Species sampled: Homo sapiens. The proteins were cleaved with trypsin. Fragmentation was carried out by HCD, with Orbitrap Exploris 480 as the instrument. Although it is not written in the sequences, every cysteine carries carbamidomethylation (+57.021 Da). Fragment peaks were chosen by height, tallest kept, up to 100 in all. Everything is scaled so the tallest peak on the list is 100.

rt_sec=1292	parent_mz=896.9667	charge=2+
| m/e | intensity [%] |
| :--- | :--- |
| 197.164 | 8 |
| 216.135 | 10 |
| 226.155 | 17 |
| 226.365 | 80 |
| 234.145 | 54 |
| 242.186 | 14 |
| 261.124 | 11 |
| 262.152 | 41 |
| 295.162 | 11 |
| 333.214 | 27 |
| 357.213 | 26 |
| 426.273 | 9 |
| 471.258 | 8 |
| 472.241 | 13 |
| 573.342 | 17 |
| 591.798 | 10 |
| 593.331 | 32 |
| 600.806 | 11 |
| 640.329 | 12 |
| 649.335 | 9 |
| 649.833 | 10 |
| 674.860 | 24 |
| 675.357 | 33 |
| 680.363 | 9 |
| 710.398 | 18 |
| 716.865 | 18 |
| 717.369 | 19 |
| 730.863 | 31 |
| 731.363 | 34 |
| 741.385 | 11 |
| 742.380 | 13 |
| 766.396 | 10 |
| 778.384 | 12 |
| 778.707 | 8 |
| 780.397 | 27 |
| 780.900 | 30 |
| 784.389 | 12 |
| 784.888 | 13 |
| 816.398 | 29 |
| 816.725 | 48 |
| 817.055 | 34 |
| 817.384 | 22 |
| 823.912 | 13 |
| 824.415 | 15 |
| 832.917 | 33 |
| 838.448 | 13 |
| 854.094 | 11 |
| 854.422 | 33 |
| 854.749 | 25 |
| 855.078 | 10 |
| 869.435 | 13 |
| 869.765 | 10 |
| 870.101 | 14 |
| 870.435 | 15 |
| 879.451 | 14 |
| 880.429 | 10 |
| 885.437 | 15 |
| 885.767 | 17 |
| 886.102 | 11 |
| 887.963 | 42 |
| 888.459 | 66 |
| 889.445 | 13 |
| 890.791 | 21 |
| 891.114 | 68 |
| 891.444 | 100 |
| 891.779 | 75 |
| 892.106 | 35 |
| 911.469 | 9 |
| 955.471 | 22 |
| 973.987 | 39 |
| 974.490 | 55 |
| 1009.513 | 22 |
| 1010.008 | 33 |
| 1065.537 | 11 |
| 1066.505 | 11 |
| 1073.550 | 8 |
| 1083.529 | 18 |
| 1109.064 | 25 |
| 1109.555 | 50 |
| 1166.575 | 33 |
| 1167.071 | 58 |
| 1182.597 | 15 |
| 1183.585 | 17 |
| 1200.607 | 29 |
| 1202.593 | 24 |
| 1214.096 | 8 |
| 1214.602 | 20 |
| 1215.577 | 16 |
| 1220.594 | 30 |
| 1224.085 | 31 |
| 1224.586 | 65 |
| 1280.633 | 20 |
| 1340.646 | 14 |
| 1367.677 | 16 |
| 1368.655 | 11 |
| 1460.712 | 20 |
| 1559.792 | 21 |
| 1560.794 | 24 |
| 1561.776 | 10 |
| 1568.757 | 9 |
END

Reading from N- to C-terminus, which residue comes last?
K, lysine.

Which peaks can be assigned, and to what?
parent-NH3++ (888.46); y2+ (234.15); parent-H2O++ (887.96); b13++ isotope (731.36); y15++ (832.92); y5+ (593.33); b13++ (730.86); b14++ isotope (780.90); y11+ (1220.59); b11+ (1200.61); y3+ (333.21); b14++ (780.40); y11-H2O+ (1202.59); b14+ isotope (1560.79); y9+ (955.47); b9-NH3+ (1009.51); b14+ (1559.79); b12-NH3+ (1280.63); b13+ (1460.71); y10+ (1083.53); b6+ (710.40); b2+ (226.16); b5+ (573.34); b11-NH3+ (1183.59); y12+ (1367.68); b11-H2O+ (1182.60); y15-NH3++ (824.42); y14++ isotope (784.89); b15++ (823.91); b7+ (838.45); y14++ (784.39); b12-H2O++ (640.33); y10-H2O+ (1065.54); b11++ (600.81); y10-NH3+ (1066.51); y2-H2O+ (216.14); b12++ isotope (649.83); b11-H2O++ (591.80); y6+ (680.36); b4+ (426.27); b12++ (649.34)

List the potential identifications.
KPSLFHQSTSSPYVSK
Confidence: high, 99%

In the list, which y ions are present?
y2, y3, y5, y6, y9, y10, y11, y12, y14 and y15.

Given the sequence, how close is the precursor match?
Taking 896.9651 as the calculated m/z, the error equals +1.8 ppm.